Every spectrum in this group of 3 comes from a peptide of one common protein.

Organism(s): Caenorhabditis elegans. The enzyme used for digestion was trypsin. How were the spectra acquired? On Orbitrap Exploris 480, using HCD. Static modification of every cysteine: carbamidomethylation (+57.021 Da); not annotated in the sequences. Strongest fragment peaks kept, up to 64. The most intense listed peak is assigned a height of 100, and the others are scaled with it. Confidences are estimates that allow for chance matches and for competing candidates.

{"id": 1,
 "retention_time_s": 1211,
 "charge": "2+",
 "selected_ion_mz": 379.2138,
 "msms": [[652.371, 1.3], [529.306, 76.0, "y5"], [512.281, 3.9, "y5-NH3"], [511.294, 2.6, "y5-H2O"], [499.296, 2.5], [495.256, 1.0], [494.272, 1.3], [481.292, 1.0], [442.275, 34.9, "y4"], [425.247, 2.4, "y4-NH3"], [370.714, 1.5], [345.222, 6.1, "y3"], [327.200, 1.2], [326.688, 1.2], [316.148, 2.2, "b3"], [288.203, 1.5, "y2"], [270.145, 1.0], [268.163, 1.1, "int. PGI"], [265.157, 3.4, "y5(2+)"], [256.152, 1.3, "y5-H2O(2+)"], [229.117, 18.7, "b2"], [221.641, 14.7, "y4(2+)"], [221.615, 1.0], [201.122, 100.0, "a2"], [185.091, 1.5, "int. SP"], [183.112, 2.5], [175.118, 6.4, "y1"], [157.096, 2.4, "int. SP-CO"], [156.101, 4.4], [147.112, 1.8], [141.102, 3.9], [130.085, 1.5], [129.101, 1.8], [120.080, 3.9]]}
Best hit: DISPGIR (near certain)

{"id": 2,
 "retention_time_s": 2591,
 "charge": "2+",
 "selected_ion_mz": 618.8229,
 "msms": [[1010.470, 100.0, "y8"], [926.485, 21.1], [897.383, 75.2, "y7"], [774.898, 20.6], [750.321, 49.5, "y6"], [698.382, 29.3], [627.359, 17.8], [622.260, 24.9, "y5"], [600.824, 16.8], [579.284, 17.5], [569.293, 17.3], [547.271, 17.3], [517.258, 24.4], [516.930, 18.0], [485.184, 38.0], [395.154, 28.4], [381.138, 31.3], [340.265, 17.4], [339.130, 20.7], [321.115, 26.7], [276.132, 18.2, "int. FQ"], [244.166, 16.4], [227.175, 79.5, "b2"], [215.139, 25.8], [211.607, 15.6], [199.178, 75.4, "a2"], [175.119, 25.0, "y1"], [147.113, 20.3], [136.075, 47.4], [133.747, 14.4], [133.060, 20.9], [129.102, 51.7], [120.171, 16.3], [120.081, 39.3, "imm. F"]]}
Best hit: ILLFQCTADR (near certain)

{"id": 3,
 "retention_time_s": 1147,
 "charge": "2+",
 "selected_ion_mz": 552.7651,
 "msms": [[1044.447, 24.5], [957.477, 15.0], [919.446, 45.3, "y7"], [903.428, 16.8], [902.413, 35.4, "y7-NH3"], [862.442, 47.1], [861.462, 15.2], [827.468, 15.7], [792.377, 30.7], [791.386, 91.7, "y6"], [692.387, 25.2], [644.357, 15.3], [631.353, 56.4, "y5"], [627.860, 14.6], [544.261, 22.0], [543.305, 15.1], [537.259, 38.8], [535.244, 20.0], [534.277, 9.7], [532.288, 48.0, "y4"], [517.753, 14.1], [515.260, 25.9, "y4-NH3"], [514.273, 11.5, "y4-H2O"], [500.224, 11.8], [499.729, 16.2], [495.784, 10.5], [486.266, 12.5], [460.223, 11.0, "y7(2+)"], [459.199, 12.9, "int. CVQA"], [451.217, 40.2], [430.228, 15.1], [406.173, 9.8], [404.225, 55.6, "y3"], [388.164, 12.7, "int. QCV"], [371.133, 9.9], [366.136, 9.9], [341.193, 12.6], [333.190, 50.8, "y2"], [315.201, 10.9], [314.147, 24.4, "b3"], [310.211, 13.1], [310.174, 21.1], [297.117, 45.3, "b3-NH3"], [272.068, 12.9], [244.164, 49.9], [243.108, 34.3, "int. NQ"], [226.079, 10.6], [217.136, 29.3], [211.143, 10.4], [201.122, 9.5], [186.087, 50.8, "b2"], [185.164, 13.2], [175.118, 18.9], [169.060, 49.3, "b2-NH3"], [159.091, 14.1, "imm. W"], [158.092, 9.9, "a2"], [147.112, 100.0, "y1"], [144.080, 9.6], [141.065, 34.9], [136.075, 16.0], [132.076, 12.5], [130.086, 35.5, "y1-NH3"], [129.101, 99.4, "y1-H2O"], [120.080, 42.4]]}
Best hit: ANQCVQAWK (near certain)

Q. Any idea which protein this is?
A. Putative folylpolyglutamate synthase (F25B5.6, Q09509).

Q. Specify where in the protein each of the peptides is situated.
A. DISPGIR (280-286), ILLFQCTADR (387-396), ANQCVQAWK (444-452).

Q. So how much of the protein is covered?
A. Covered: 26 of 510 residues = 5%.